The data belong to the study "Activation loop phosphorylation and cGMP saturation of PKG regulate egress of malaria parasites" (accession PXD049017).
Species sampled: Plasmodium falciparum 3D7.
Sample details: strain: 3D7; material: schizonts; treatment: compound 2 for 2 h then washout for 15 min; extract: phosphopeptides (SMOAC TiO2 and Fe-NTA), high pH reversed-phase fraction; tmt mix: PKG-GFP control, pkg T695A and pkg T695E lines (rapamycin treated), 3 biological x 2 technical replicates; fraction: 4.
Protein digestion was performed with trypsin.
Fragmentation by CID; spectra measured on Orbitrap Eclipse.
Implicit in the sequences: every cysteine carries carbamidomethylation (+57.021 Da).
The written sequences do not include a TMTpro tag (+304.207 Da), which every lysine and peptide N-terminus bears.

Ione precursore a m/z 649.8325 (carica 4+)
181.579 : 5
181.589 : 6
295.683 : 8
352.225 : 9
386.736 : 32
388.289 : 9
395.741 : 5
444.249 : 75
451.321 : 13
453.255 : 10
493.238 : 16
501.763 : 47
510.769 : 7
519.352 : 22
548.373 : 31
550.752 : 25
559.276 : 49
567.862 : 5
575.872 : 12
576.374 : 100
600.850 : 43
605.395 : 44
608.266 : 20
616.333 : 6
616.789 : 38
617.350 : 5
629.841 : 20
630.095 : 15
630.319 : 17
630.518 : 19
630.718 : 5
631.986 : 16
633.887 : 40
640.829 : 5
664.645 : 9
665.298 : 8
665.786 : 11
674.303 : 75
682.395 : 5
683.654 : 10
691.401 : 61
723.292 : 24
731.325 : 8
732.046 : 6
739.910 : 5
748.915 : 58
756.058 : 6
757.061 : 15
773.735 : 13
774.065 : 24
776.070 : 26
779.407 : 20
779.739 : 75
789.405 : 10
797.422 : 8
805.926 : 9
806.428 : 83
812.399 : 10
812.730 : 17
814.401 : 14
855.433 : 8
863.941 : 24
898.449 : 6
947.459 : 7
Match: REIS[+79.9663]DDDDDNKGPK (secure, 99%)
Chemical formula: C87[13C]21H178N23[15N]6O41P
Calculated monoisotopic mass: 2595.2999 Da
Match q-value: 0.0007
Organism: Plasmodium falciparum
Residues the ladder does not order: R1-E2
Fragment matches: 576.37 y5^2, 806.43 y9^2, 444.25 b5-H3PO4^2, 674.30 b9-H3PO4^2, 691.40 y7^2, 748.92 y8^2, 559.28 b7-H3PO4^2, 501.76 b6-H3PO4^2, 605.40 y3, 633.89 y6^2, 616.79 b8-H3PO4^2, 386.74 b4-H3PO4^2, 548.37 y2, 550.75 b6^2, 863.94 y10^2, 723.29 b9^2, 519.35 y4^2, 608.27 b7^2, 493.24 b5^2, 451.32 y1, 683.65 b12^3, 664.65 b11^3, 352.23 b3^2, 731.33 b10-H3PO4^2, 295.68 b2^2, 797.42 y9-H2O^2, 855.43 y10-NH3^2, 898.45 y11-H3PO4^2, 682.40 y7-H2O^2, 567.86 y5-NH3^2, 739.91 y8-H2O^2